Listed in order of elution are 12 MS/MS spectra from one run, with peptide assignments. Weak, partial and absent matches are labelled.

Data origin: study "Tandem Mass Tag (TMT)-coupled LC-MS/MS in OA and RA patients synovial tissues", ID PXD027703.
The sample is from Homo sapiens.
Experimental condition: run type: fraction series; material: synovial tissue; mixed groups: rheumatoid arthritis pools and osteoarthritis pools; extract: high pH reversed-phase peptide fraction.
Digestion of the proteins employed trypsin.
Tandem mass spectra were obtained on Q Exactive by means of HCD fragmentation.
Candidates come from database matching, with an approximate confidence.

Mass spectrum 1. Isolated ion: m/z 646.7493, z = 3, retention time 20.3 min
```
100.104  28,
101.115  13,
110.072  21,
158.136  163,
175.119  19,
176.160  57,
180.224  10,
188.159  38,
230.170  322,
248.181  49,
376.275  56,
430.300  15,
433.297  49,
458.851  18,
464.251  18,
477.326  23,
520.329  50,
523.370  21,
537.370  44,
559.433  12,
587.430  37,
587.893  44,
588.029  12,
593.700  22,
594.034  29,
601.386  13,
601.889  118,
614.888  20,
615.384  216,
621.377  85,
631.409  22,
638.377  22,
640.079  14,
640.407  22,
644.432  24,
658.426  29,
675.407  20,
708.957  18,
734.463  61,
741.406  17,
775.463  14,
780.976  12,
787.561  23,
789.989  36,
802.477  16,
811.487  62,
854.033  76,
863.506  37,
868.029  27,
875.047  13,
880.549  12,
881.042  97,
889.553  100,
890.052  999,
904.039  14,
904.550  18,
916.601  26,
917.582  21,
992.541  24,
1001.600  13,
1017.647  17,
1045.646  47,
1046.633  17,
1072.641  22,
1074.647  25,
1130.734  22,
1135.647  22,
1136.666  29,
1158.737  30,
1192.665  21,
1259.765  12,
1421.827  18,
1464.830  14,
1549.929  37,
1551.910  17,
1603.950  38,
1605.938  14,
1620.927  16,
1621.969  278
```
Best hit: [TMT6plex]-K[TMT6plex]K[TMT6plex]EEITSGK[TMT6plex] selected as M+2 (high)
Modifications: a TMT 6/10/11-plex tag on the N-terminus, a TMT 6/10/11-plex tag on K1, a TMT 6/10/11-plex tag on K2 and a TMT 6/10/11-plex tag on K9
Labelled peaks:
* 230.170 = intact tag
* 376.275 = y1
* 433.297 = y2
* 520.329 = y3
* 537.370 = b3++
* 559.433 = a1
* 587.430 = b1
* 601.889 = b4++
* 621.377 = y4
* 640.079 = parent-H2O+++
* 640.407 = parent-NH3+++
* 658.426 = b5++
* 675.407 = y8++
* 708.957 = b6++
* 734.463 = y5
* 780.976 = b8++
* 863.506 = y6
* 992.541 = y7

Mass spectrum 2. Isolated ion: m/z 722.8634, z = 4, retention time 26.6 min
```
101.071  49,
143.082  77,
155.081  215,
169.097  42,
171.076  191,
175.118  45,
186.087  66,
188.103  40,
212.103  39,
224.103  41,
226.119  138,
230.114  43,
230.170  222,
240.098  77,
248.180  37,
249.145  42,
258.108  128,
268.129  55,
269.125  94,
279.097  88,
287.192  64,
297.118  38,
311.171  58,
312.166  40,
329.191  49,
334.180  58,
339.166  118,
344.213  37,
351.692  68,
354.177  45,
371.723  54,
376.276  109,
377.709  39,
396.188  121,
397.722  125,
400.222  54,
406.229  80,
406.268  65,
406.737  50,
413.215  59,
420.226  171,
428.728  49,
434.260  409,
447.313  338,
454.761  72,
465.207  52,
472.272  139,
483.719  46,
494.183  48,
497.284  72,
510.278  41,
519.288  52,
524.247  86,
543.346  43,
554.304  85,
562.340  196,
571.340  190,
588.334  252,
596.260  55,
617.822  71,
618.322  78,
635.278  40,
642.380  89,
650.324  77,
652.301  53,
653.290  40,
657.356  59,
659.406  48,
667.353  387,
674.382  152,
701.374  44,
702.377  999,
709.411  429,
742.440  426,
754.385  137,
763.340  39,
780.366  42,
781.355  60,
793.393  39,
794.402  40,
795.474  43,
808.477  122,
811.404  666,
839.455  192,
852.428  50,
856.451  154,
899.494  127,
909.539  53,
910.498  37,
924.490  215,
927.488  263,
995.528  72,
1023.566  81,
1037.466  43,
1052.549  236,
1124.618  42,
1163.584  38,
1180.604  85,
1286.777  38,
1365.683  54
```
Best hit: [TMT6plex]-GFSGLQGPPGPPGSPGEQGPSGASGPAGPR selected as M+2 (very low) or [TMT6plex]-GFSGLQGPPGPPGSPGEQ[Deamidated]GPSGASGPAGPR selected as M+1 (very low)
Labelled peaks for the first candidate:
* 101.071 = immonium Q
* 175.118 = y1
* 230.170 = intact tag
* 249.145 = y5++
* 287.192 = b1
* 312.166 = y3-NH3
* 329.191 = y3
* 406.268 = a2
* 434.260 = b2
* 497.284 = y5
* 554.304 = y6

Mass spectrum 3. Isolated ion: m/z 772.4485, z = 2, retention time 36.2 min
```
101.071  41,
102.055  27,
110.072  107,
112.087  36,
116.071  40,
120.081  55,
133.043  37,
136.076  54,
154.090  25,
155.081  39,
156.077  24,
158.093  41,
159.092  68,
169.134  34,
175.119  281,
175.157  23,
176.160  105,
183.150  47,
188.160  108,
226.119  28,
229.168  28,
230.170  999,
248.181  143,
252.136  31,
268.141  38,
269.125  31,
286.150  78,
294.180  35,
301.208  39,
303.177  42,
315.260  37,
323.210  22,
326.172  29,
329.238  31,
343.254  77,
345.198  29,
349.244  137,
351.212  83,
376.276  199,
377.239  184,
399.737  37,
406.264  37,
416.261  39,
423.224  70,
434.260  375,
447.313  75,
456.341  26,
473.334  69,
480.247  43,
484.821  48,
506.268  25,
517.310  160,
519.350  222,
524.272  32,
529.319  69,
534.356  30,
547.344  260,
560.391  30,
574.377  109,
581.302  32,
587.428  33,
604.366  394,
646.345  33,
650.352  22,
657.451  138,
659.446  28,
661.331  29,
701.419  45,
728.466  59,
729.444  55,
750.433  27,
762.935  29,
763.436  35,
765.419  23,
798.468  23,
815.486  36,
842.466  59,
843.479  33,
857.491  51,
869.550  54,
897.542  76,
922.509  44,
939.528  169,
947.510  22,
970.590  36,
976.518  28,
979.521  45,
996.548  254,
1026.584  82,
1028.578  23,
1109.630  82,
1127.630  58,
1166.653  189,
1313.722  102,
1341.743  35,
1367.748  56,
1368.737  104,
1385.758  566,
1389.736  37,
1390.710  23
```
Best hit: [TMT6plex]-FGIGPPVETIQR selected as M+1 (high)
Modifications: a TMT 6/10/11-plex tag on the N-terminus
Labelled peaks:
* 101.071 = immonium Q
* 102.055 = immonium E
* 112.087 = immonium R-NH3
* 120.081 = immonium F
* 155.081 = GP internal
* 158.093 = y1-NH3
* 175.119 = y1
* 230.170 = intact tag
* 252.136 = GPP internal
* 286.150 = y2-NH3
* 294.180 = PPV internal
* 303.177 = y2
* 326.172 = PVE internal
* 349.244 = a1
* 377.239 = b1
* 406.264 = a2
* 416.261 = y3
* 423.224 = PPVE internal
* 434.260 = b2
* 517.310 = y4
* 519.350 = a3
* 524.272 = PPVET internal
* 547.344 = b3
* 604.366 = b4
* 701.419 = b5
* 762.935 = parent-H2O++
* 763.436 = parent-NH3++
* 798.468 = b6
* 842.466 = y7
* 869.550 = a7
* 897.542 = b7
* 939.528 = y8
* 979.521 = y9-NH3
* 996.548 = y9
* 1026.584 = b8
* 1109.630 = y10
* 1127.630 = b9
* 1166.653 = y11

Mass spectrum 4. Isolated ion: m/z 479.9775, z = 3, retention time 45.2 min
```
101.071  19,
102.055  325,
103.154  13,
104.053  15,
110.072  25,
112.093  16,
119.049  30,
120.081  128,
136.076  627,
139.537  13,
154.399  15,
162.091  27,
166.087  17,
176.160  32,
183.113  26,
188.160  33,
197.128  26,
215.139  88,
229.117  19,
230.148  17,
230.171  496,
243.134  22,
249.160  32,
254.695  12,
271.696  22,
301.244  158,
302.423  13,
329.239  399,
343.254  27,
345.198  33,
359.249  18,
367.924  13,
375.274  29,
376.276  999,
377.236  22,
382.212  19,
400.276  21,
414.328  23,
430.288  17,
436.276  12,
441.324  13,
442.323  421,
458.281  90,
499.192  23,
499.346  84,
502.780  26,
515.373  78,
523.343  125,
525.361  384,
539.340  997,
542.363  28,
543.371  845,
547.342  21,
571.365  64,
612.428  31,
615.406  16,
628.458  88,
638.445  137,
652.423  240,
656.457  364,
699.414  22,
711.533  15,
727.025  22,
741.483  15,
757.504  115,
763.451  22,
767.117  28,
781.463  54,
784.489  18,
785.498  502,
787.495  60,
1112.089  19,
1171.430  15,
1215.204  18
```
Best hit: [TMT6plex]-VLTLELYK[TMT6plex] selected as M+1 (high)
Modifications: a TMT 6/10/11-plex tag on the N-terminus and a TMT 6/10/11-plex tag on K8
Labelled peaks:
* 102.055 = immonium E
* 136.076 = immonium Y
* 197.128 = LT-H2O internal
* 215.139 = LT internal
* 230.171 = intact tag
* 243.134 = LE internal
* 301.244 = a1
* 329.239 = b1
* 359.249 = y1-NH3
* 376.276 = y1
* 414.328 = a2
* 442.323 = b2
* 515.373 = a3
* 525.361 = b3-H2O
* 539.340 = y2
* 543.371 = b3
* 628.458 = a4
* 638.445 = b4-H2O
* 652.423 = y3
* 656.457 = b4
* 757.504 = a5
* 763.451 = y4-H2O
* 781.463 = y4
* 785.498 = b5

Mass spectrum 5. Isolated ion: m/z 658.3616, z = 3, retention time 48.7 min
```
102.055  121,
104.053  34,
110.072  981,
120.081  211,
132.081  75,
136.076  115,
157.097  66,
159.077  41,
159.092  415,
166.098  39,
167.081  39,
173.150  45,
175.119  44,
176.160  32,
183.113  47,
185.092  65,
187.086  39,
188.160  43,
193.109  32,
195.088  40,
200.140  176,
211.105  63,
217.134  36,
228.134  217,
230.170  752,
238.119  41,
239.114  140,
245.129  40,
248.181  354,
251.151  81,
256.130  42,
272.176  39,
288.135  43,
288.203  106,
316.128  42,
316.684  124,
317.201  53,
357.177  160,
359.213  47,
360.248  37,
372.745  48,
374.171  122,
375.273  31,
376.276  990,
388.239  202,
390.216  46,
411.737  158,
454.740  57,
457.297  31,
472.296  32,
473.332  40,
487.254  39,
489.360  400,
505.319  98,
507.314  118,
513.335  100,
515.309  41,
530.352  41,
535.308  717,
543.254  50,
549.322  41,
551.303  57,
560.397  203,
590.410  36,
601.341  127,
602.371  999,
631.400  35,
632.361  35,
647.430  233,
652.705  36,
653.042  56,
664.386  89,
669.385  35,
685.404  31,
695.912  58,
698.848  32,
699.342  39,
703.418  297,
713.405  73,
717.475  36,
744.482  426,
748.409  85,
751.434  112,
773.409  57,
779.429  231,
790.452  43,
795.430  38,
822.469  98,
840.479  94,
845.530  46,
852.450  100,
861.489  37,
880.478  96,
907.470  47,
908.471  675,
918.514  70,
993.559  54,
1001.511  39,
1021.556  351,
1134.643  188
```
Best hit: NLEWIAGGTWTPSALK[TMT6plex] (high)
Modifications: a TMT 6/10/11-plex tag on K16
Labelled peaks:
* 102.055 = immonium E
* 159.092 = immonium W
* 200.140 = a2
* 211.105 = b2-NH3
* 228.134 = b2
* 230.170 = intact tag
* 238.119 = PSA-H2O internal
* 256.130 = PSA internal
* 357.177 = b3
* 372.745 = y5++
* 376.276 = y1
* 489.360 = y2
* 543.254 = b4
* 560.397 = y3
* 647.430 = y4
* 744.482 = y5
* 845.530 = y6

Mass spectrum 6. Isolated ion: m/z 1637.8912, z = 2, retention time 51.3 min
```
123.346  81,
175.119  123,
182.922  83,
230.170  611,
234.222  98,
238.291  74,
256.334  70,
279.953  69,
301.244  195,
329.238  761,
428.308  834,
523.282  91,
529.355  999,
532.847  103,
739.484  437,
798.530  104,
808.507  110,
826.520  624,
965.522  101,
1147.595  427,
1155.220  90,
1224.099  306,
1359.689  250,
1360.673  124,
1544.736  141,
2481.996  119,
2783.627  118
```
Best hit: [TMT6plex]-VVTPLSPPTNLHLEANPDTGVLTVSWER selected as M+3 (fairly high)
Modifications: a TMT 6/10/11-plex tag on the N-terminus
Labelled peaks:
* 175.119 = y1
* 230.170 = intact tag
* 301.244 = a1
* 329.238 = b1
* 428.308 = b2
* 529.355 = b3
* 739.484 = b5
* 798.530 = a6
* 808.507 = b6-H2O
* 826.520 = b6
* 1147.595 = y10
* 1359.689 = y12

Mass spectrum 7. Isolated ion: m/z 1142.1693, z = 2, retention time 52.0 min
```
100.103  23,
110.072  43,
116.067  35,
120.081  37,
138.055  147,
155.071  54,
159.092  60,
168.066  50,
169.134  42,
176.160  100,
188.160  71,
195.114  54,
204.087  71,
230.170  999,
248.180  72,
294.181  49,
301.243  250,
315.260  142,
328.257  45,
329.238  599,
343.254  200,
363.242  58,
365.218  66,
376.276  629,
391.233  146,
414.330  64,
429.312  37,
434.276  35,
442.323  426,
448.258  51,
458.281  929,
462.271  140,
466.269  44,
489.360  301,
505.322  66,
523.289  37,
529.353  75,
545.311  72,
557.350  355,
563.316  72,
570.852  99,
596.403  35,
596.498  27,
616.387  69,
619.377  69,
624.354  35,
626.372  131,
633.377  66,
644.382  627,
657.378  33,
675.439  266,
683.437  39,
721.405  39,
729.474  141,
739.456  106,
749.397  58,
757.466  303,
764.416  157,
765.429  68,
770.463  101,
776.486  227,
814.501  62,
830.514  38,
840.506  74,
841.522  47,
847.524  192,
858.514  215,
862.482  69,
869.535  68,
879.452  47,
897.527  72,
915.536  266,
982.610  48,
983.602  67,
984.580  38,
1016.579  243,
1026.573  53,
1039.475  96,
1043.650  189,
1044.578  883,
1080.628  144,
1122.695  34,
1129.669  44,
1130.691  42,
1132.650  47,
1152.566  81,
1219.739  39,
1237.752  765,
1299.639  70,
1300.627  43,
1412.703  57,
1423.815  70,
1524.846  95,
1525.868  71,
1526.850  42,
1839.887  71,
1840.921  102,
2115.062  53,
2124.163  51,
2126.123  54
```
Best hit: [TMT6plex]-LDVSITGEPPPVATWLK[TMT6plex] selected as M+2 (high)
Modifications: a TMT 6/10/11-plex tag on the N-terminus and a TMT 6/10/11-plex tag on K17
Labelled peaks:
* 159.092 = immonium W
* 195.114 = PP internal
* 230.170 = intact tag
* 294.181 = PPV internal
* 315.260 = a1
* 343.254 = b1
* 365.218 = PPVA internal
* 376.276 = y1
* 391.233 = PPPV internal
* 458.281 = b2
* 462.271 = PPPVA internal
* 466.269 = PPVAT internal
* 489.360 = y2
* 529.353 = a3
* 557.350 = b3
* 563.316 = PPPVAT internal
* 570.852 = y8++
* 616.387 = a4
* 619.377 = y9++
* 626.372 = b4-H2O
* 644.382 = b4
* 675.439 = y3
* 729.474 = a5
* 739.456 = b5-H2O
* 757.466 = b5
* 776.486 = y4
* 830.514 = a6
* 840.506 = b6-H2O
* 847.524 = y5
* 858.514 = b6
* 897.527 = b7-H2O
* 915.536 = b7
* 1016.579 = a8
* 1026.573 = b8-H2O
* 1043.650 = y7
* 1044.578 = b8
* 1122.695 = y8-H2O
* 1132.650 = parent-NH3++
* 1219.739 = y9-H2O
* 1237.752 = y9
* 1423.815 = y11

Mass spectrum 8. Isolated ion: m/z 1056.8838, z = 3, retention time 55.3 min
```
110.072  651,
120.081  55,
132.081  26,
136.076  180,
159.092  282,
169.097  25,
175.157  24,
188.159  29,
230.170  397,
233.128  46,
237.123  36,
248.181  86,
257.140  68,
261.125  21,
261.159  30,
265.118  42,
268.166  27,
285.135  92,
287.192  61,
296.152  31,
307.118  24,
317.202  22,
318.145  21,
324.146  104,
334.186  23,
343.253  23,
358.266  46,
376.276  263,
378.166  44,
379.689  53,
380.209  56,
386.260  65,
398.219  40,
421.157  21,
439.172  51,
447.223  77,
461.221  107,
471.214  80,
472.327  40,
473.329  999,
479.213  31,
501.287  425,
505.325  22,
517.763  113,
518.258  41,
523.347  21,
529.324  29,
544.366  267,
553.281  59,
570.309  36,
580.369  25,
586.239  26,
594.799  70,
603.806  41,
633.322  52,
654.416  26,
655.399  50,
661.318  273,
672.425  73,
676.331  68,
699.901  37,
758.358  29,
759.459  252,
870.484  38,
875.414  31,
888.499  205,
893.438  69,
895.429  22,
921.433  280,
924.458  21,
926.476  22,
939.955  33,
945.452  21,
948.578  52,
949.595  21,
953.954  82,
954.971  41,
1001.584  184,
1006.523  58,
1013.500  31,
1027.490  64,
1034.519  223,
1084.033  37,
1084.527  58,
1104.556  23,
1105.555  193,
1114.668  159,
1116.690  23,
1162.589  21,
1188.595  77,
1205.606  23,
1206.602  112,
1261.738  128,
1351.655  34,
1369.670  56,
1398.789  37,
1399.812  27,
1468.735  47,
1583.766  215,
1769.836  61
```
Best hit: [TMT6plex]-GVDC[Carbamidomethyl]PYLATYVDWHFLLESQAPK[TMT6plex] selected as M+1 (high)
Modifications: a TMT 6/10/11-plex tag on the N-terminus, carbamidomethylation on C4 and a TMT 6/10/11-plex tag on K23
Labelled peaks:
* 110.072 = immonium H
* 120.081 = immonium F
* 136.076 = immonium Y
* 159.092 = immonium W
* 169.097 = AP internal
* 230.170 = intact tag
* 233.128 = PY-CO internal
* 237.123 = TY-CO internal
* 257.140 = HF-CO internal
* 261.125 = PY internal
* 261.159 = FL internal
* 265.118 = TY internal
* 285.135 = HF internal
* 287.192 = b1
* 296.152 = WH-CO internal
* 324.146 = WH internal
* 358.266 = a2
* 376.276 = y1
* 378.166 = YVD internal
* 386.260 = b2
* 398.219 = HFL internal
* 421.157 = C[Carbamidomethyl]PY internal
* 439.172 = DWH internal
* 471.214 = WHF internal
* 473.329 = y2
* 479.213 = TYVD internal
* 501.287 = b3
* 544.366 = y3
* 586.239 = DWHF internal
* 633.322 = a4
* 654.416 = y4-H2O
* 655.399 = y4-NH3
* 661.318 = b4
* 672.425 = y4
* 699.901 = y10++
* 759.459 = y5
* 870.484 = y6-H2O
* 888.499 = y6
* 893.438 = a6
* 921.433 = b6
* 953.954 = b14++
* 1001.584 = y7
* 1006.523 = a7
* 1027.490 = b15++
* 1034.519 = b7
* 1084.033 = b16++
* 1084.527 = b16++ iso1
* 1105.555 = b8
* 1114.668 = y8
* 1188.595 = b9-H2O
* 1206.602 = b9
* 1261.738 = y9
* 1351.655 = b10-H2O
* 1369.670 = b10
* 1398.789 = y10
* 1468.735 = b11
* 1583.766 = b12
* 1769.836 = b13

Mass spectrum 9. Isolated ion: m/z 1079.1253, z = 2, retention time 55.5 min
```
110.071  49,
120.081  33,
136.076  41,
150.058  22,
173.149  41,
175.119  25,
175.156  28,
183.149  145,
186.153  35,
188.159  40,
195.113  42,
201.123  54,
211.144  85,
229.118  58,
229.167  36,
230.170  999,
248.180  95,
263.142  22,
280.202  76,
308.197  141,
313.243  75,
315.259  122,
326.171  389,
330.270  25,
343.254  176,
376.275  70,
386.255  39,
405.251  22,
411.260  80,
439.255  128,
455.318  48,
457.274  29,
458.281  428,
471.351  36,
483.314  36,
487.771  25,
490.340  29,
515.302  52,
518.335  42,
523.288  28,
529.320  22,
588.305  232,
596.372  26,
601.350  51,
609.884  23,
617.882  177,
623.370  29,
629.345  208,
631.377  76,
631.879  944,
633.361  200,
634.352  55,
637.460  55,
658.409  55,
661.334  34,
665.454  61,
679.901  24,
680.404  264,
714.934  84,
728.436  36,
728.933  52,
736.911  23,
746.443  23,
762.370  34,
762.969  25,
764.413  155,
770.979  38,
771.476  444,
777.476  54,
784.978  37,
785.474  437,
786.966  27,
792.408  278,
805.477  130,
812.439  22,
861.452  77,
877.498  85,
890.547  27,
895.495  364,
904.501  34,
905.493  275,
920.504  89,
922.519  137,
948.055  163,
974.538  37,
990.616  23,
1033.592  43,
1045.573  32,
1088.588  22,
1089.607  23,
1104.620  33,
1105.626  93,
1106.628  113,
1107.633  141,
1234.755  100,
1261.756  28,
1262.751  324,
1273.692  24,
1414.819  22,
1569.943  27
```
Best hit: [TMT6plex]-LDGNYLK[TMT6plex]PPIPLDLM (high)
Modifications: a TMT 6/10/11-plex tag on the N-terminus and a TMT 6/10/11-plex tag on K7
Labelled peaks:
* 136.076 = immonium Y
* 150.058 = y1
* 183.149 = PI-CO internal
* 195.113 = PP internal
* 201.123 = LD-CO internal
* 211.144 = PI internal
* 229.118 = LD internal
* 230.170 = intact tag
* 263.142 = y2
* 308.197 = PPI internal
* 315.259 = a1
* 326.171 = PLD internal
* 343.254 = b1
* 405.251 = PPIP internal
* 439.255 = IPLD internal
* 455.318 = K[TMT6plex]P internal
* 458.281 = b2
* 471.351 = LK[TMT6plex] internal
* 515.302 = b3
* 518.335 = PPIPL internal
* 588.305 = y5
* 601.350 = a4
* 623.370 = b7-NH3++
* 629.345 = b4
* 631.879 = b7++
* 633.361 = PPIPLD internal
* 665.454 = LK[TMT6plex]PP internal
* 680.404 = b8++
* 728.933 = b9++
* 764.413 = a5
* 785.474 = b10++
* 792.408 = b5
* 877.498 = a6
* 890.547 = b12++
* 895.495 = y8
* 905.493 = b6
* 948.055 = b13++
* 1234.755 = a7
* 1262.751 = b7
* 1569.943 = b10

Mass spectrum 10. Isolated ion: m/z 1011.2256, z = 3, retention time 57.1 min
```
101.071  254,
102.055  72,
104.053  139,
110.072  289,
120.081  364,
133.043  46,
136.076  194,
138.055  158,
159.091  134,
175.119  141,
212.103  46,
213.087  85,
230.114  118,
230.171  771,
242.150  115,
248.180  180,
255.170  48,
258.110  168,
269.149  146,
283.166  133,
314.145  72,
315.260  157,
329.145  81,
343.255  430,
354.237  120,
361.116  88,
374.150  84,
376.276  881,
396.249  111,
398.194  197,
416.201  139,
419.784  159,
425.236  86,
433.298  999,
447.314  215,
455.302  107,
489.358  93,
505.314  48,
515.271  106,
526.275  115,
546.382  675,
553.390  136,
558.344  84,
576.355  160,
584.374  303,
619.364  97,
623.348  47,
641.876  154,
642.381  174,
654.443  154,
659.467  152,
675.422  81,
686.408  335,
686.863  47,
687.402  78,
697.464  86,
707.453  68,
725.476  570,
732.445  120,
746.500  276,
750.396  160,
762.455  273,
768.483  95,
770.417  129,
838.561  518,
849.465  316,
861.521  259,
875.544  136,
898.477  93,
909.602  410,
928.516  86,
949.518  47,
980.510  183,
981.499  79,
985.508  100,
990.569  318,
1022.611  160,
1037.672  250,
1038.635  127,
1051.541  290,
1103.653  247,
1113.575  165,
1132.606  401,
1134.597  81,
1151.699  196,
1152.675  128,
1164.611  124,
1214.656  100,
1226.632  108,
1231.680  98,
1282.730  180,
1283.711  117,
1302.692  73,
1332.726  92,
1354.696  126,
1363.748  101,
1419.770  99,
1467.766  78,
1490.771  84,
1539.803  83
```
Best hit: [TMT6plex]-LPLTALAQNMQEASTQLEDSLLGK[TMT6plex] selected as M+2 (high)
Modifications: a TMT 6/10/11-plex tag on the N-terminus and a TMT 6/10/11-plex tag on K24
Labelled peaks:
* 101.071 = immonium Q
* 102.055 = immonium E
* 104.053 = immonium M
* 230.171 = intact tag
* 314.145 = AQN internal
* 315.260 = a1
* 329.145 = QEA internal
* 343.255 = b1
* 374.150 = QNM internal
* 376.276 = y1
* 433.298 = y2
* 546.382 = y3
* 553.390 = b3
* 654.443 = b4
* 659.467 = y4
* 725.476 = b5
* 746.500 = y5
* 838.561 = b6
* 861.521 = y6
* 909.602 = b7
* 990.569 = y7
* 1103.653 = y8
* 1151.699 = b9
* 1282.730 = b10

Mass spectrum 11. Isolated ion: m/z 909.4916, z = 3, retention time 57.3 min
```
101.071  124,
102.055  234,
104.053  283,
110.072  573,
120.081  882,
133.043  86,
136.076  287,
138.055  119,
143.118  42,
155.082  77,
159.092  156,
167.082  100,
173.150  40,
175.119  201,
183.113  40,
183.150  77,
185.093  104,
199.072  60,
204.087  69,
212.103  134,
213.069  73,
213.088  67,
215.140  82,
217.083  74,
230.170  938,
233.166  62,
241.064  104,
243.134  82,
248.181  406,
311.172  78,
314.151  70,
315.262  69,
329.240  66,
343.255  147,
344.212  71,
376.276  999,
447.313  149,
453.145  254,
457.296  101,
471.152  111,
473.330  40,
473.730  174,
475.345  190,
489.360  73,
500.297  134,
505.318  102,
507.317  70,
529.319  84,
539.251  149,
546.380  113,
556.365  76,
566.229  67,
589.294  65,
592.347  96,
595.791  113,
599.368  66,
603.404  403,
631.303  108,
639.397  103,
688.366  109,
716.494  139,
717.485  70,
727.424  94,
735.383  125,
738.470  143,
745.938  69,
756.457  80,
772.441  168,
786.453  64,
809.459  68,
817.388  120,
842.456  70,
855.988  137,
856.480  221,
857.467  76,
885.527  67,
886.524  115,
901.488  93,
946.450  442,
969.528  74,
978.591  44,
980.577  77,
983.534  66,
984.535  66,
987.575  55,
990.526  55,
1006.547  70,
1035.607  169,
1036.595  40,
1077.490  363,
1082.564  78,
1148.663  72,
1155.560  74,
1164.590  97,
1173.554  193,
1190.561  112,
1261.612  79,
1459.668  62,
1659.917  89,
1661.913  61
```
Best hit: [TMT6plex]-NMNVEEMLASEVLGDFLGAVK[TMT6plex] selected as M+2 (high)
Modifications: a TMT 6/10/11-plex tag on the N-terminus and a TMT 6/10/11-plex tag on K21
Labelled peaks:
* 102.055 = immonium E
* 104.053 = immonium M
* 120.081 = immonium F
* 230.170 = intact tag
* 344.212 = b1
* 376.276 = y1
* 475.345 = y2
* 546.380 = y3
* 589.294 = b3
* 603.404 = y4
* 688.366 = b4
* 716.494 = y5
* 946.450 = b6
* 978.591 = y7
* 1035.607 = y8
* 1077.490 = b7
* 1173.554 = b8-NH3
* 1190.561 = b8
* 1261.612 = b9
* 1459.668 = b11-H2O

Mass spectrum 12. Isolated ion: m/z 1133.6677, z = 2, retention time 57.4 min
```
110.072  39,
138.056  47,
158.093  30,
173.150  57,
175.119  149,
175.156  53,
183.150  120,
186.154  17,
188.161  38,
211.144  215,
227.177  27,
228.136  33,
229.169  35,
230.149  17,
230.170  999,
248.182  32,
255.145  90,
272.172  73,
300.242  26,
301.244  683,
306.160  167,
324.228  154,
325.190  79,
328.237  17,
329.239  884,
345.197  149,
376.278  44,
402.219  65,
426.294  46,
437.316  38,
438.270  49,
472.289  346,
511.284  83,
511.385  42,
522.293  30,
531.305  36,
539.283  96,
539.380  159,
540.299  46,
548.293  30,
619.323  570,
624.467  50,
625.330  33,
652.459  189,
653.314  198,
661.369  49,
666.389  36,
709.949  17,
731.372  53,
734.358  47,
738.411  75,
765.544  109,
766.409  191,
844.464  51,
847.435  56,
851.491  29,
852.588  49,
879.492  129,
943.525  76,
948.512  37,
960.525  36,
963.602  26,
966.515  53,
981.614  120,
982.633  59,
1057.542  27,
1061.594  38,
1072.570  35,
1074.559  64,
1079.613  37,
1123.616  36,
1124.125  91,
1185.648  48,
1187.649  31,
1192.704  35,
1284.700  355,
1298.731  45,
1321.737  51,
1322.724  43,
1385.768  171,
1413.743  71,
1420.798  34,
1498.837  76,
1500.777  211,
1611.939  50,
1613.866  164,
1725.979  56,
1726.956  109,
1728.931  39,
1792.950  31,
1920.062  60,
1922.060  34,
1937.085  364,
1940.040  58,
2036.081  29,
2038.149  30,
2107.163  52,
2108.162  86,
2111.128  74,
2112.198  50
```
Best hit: [TMT6plex]-VPLLLSEPINIIDALEMR selected as M+1 (fairly high)
Modifications: a TMT 6/10/11-plex tag on the N-terminus
Labelled peaks:
* 158.093 = y1-NH3
* 175.119 = y1
* 183.150 = PL-CO internal
* 211.144 = PL internal
* 227.177 = LL internal
* 228.136 = IN internal
* 230.170 = intact tag
* 301.244 = a1
* 306.160 = y2
* 324.228 = PLL internal
* 325.190 = PIN internal
* 329.239 = b1
* 426.294 = b2
* 437.316 = PLLL internal
* 438.270 = PINI internal
* 511.385 = a3
* 539.380 = b3
* 548.293 = y4
* 619.323 = y5
* 624.467 = a4
* 652.459 = b4
* 734.358 = y6
* 765.544 = b5
* 847.435 = y7
* 852.588 = b6
* 960.525 = y8
* 963.602 = b7-H2O
* 981.614 = b7
* 1057.542 = y9-NH3
* 1074.559 = y9
* 1187.649 = y10
* 1284.700 = y11
* 1413.743 = y12
* 1500.777 = y13
* 1613.866 = y14
* 1726.956 = y15
* 1920.062 = y17-NH3
* 1937.085 = y17